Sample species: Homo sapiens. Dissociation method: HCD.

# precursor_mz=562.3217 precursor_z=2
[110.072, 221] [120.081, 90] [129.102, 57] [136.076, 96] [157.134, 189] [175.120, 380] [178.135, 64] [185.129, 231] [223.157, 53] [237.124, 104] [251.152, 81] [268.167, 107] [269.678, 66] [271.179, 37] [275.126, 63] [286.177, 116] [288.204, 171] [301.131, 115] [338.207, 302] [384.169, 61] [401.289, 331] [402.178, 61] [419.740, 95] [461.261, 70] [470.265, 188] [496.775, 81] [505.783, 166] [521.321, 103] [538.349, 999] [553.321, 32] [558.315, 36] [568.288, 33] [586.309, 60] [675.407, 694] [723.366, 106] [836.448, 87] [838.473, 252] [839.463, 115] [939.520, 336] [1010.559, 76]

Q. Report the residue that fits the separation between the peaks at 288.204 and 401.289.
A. The step is 113.085; leucine or isoleucine (L/I) has residue mass 113.084 and matches it.

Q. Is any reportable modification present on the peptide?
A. Negative.

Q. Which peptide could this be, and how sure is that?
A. LATYHHIIR
Match probability: 0.99

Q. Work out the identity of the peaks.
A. y4 at 538.349, y5 at 675.407, y1 at 175.120, y7 at 939.520, y3 at 401.289, y5 2+ at 338.207, y6 at 838.473, b2 at 185.129, H immonium at 110.072, a2 at 157.134, y7 2+ at 470.265, y2 at 288.204, y8 2+ at 505.783, b3 at 286.177, internal-YH at 301.131, b3-H2O at 268.167, b6 at 723.366, y4-NH3 at 521.321, Y immonium at 136.076, y6 2+ at 419.740, b7 at 836.448, internal-HI at 251.152, y8-H2O 2+ at 496.775, y8 at 1010.559, y7-H2O 2+ at 461.261, y4 2+ at 269.678, internal-HH at 275.126, internal-TYH at 402.178, internal-TYH-H2O at 384.169, internal-HI-CO at 223.157, y2-NH3 at 271.179, b5-H2O at 568.288, precursor-H2O 2+ at 553.321